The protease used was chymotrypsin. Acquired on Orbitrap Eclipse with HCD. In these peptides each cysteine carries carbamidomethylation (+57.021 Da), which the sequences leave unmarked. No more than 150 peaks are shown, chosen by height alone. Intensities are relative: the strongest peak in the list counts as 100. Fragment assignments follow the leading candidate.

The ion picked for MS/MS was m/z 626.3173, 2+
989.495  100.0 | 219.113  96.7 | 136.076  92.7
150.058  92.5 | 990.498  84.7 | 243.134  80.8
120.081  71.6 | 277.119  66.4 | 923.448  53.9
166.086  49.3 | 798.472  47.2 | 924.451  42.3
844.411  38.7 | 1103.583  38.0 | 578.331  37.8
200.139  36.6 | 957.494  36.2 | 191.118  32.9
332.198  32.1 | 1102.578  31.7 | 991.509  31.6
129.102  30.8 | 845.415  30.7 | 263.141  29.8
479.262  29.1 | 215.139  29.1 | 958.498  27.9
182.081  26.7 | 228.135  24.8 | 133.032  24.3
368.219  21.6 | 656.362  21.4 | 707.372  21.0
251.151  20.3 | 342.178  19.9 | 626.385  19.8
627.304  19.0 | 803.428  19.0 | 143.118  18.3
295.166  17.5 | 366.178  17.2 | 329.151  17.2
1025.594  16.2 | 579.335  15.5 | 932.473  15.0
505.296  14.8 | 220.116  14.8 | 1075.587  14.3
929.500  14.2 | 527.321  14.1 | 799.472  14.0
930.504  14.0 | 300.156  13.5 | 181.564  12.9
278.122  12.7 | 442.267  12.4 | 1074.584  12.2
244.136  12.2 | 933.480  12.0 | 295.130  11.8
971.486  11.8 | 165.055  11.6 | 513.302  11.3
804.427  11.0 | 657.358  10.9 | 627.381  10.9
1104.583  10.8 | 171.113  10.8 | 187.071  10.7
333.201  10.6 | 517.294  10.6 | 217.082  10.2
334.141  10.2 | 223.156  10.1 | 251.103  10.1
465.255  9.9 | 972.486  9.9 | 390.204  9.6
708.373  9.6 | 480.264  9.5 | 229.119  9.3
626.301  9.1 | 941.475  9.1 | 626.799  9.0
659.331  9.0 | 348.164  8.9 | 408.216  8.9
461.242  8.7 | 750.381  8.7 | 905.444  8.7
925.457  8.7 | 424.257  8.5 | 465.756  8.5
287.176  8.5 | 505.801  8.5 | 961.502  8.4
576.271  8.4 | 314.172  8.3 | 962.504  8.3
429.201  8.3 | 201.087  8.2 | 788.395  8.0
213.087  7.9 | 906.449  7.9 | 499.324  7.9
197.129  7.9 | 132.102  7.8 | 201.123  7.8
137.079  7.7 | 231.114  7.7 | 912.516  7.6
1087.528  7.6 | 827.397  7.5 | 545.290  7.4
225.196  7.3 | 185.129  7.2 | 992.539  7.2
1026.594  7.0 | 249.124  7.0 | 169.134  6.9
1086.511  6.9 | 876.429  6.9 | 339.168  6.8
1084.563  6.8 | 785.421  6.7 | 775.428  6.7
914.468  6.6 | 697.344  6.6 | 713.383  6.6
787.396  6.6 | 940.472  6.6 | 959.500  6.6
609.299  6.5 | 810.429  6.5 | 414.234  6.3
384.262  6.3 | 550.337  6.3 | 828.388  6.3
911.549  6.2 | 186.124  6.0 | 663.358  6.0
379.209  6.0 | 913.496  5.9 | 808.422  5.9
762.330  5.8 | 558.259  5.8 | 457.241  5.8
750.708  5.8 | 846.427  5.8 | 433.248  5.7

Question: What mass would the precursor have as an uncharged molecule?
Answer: Using (m/z − 1.00728) × 2, the mass is 1250.620 Da.

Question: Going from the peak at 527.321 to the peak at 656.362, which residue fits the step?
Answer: Taking the difference yields 129.041, in agreement with glutamate (E), residue mass 129.043.

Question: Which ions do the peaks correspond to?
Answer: y1 (150.058); y2 (263.141); b4 (414.234); b5 (527.321); b6 (656.362); b7 (803.428); b8 (932.473); b9 (989.495); b10 (1102.578); b7-H2O (785.421); b8-H2O (914.468); b9-H2O (971.486); b10-H2O (1084.563); a5 (499.324); a9 (961.502); a10 (1074.584); internal GEI (300.156); internal FEG (334.141); internal IEF (390.204); internal GEIE (429.201); imm F (120.081); b7 13C (804.427); b8 13C (933.480); a9 13C (962.504); b9-H2O 13C (972.486); b9 13C (990.498); b9 13C2 (991.509); a10 13C (1075.587); b10 13C (1103.583); b10 13C2 (1104.583)

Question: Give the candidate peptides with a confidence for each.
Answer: KVGEIEFEGLM
Confidence: very high

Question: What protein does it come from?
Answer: Gamma-adducin (ADD3, Q9UEY8), residues 365 to 375.

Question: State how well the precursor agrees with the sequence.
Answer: The expected m/z is 626.3181, making the error -1.3 ppm.

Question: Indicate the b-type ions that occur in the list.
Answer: b4, b5, b6, b7, b8, b9 and b10.